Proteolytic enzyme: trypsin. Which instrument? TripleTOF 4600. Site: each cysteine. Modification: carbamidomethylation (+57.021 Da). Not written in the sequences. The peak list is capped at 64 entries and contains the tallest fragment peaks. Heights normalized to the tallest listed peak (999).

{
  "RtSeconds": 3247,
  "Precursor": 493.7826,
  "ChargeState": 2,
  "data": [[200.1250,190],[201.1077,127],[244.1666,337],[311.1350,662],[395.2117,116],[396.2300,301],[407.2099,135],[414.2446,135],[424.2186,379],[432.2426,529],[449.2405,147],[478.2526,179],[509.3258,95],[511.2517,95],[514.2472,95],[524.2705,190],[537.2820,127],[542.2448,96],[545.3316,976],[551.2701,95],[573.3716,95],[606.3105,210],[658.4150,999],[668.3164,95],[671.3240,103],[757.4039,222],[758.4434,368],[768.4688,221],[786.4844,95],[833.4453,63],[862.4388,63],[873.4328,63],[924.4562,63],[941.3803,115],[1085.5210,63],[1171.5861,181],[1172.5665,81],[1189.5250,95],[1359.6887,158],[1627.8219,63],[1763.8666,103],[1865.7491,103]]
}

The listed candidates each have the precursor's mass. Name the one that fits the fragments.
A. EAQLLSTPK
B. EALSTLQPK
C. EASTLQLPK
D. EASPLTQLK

Candidate A. Matched b and y ions stand at 5 for A, 2 for B, 2 for C and 1 for D.

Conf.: 99%
Peak assignments: 244.17 y2, 432.24 y4, 545.33 y5, 658.42 y6, 786.48 y7, 768.47 y7-H2O, 311.14 b3-H2O, 424.22 b4-H2O